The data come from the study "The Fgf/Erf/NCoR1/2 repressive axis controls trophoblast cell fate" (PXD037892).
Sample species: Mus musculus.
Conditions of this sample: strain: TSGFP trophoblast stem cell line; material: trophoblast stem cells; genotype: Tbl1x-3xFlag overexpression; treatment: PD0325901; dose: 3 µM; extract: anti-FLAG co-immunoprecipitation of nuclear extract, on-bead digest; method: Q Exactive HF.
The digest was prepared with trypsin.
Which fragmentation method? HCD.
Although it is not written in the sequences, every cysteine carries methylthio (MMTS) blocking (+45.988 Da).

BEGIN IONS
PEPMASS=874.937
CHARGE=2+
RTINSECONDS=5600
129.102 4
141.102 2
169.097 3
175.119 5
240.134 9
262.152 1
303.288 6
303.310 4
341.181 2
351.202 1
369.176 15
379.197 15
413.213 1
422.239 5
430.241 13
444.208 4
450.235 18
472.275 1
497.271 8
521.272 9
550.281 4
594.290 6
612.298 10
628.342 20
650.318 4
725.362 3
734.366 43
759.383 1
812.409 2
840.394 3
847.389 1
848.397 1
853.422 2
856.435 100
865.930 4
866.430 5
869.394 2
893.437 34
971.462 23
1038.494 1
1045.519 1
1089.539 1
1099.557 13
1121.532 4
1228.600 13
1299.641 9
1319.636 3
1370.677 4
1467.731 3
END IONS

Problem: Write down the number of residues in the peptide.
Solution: A total of 17 residues.

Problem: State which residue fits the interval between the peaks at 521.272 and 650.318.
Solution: Taking the difference yields 129.046, in agreement with glutamate (E), residue mass 129.043.

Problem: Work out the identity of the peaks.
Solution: y1 +R at 175.119, y2 +S at 262.152, y4 +PA at 430.241, y6 +PT at 628.342, y7 +M at 759.383, y8 +P at 856.435, y9 +D at 971.462, y10 +K at 1099.557, y10(2+) at 550.281, y11 +E at 1228.600, y12 +A at 1299.641, y13 +A at 1370.677, y14 +P at 1467.731, y14(2+) at 734.366, b4 at 379.197, b5 +A at 450.235, b6 +A at 521.272, b7 +E at 650.318, b9 +KD at 893.437, b11 +PM at 1121.532, b13 +PT at 1319.636, y4-17 at 413.213, y14-18(2+) at 725.362, a4 at 351.202, a5 at 422.239, precursor-18(2+) at 865.930, precursor-17(2+) at 866.430, internal PA-28 at 141.102, internal PA at 169.097, internal PAA at 240.134, internal KDP at 341.181, internal PAAE at 369.176, internal AEKD at 444.208, internal PAAEK at 497.271, internal PAAEKD at 612.298

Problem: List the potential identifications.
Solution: [Gln->pyro-Glu]-QGIPAAEKDPMPTPASR
Confidence: confident, 99%
Other contenders: none close

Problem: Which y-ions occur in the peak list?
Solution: y1, y2, y4, y6, y7, y8, y9, y10, y11, y12, y13 and y14.

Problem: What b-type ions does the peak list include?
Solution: b4, b5, b6, b7, b9, b11 and b13.

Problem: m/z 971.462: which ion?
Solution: Ion y9 is the peak at m/z 971.462: the last 9 residues (DPMPTPASR), charge 1+.